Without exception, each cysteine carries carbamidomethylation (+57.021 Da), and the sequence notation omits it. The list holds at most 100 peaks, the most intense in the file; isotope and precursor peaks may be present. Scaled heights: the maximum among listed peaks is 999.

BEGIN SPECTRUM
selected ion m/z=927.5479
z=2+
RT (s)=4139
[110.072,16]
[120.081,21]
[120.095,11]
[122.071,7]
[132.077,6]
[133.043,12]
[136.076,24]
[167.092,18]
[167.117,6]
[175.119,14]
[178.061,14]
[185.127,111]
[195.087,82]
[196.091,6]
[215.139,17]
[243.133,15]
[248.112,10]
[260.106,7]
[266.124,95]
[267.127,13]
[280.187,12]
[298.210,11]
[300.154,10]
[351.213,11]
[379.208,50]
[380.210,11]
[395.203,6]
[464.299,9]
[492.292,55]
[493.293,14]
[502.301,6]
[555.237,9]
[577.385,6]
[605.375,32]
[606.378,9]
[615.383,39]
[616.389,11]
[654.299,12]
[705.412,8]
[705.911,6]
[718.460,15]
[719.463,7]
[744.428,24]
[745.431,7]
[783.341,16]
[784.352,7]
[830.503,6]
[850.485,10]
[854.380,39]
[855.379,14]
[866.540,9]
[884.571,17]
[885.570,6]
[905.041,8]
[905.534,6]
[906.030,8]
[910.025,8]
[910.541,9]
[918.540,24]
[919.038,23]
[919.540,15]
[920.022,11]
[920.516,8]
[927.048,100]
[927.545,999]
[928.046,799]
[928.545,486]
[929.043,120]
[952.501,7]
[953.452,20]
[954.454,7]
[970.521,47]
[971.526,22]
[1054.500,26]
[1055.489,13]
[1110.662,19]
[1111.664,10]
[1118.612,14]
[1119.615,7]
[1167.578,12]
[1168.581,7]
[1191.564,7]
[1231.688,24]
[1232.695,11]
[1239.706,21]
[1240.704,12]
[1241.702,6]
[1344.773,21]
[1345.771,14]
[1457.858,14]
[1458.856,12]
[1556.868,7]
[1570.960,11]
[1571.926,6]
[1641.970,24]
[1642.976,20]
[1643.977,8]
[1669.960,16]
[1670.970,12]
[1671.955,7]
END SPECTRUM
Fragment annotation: 110.072: imm. H | 120.081: imm. F | 167.092: a2 | 167.117: y1-H2O | 185.127: y1 | 195.087: b2 | 196.091: b2 M+1 | 215.139: int EL-CO | 243.133: int EL | 248.112: b3-H2O | 266.124: b3 | 267.127: b3 M+1 | 298.210: y2 | 300.154: int ELG | 351.213: a4 | 379.208: b4 | 380.210: b4 M+1 | 464.299: a5 | 492.292: b5 | 493.293: b5 M+1 | 502.301: y4 | 577.385: a6 | 605.375: b6 | 606.378: b6 M+1 | 615.383: y5 | 616.389: y5 M+1 | 705.412: b13++ | 705.911: b13++ M+1 | 718.460: b7 | 719.463: b7 M+1 | 744.428: y6 | 745.431: y6 M+1 | 830.503: y14++ | 884.571: b8 | 885.570: b8 M+1 | 918.540: p-H2O++ | 919.038: p-H2O++ M+1 | 919.540: p-H2O++ M+2 | 927.545: p++ | 928.046: p++ M+1 | 928.545: p++ M+2 | 929.043: p++ M+3 | 952.501: y8-H2O | 970.521: y8 | 971.526: y8 M+1 | 1110.662: b10 | 1111.664: b10 M+1 | 1118.612: y9-H2O | 1119.615: y9-H2O M+1 | 1239.706: b11 | 1240.704: b11 M+1 | 1241.702: b11 M+2 | 1457.858: y12-H2O | 1458.856: y12-H2O M+1 | 1556.868: b14 | 1570.960: y13-H2O | 1571.926: y13-NH3 | 1641.970: a15 | 1642.976: a15 M+1 | 1643.977: a15 M+2 | 1669.960: b15 | 1670.970: b15 M+1
Putative peptide: GHALLILR[Label:13C(6)15N(4)]PEELGFLR[Label:13C(6)15N(4)], probability 99%
Modified residues: a heavy SILAC label on R8 and a heavy SILAC label on R16
Calculated mass: 1853.0790 Da
Precursor error: +1.2 ppm
Share of listed intensity explained: 86%
Bonds covered: 13 of 15
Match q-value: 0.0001
Organism: Homo sapiens
Measured neutral mass: 1853.081 Da
Stretches of unproven order: G1-H2, P9-E10

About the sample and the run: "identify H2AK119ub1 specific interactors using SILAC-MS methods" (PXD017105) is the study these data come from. Source species: Homo sapiens. Sample details: strain: HEK293T; material: nuclear extract pull-down; extract: mononucleosome pull-down, in-gel digest; bait: H2AK119ub1 mononucleosome and unmodified H2A mononucleosome mixed. Proteolytic enzyme: trypsin. Setup: Q Exactive, HCD.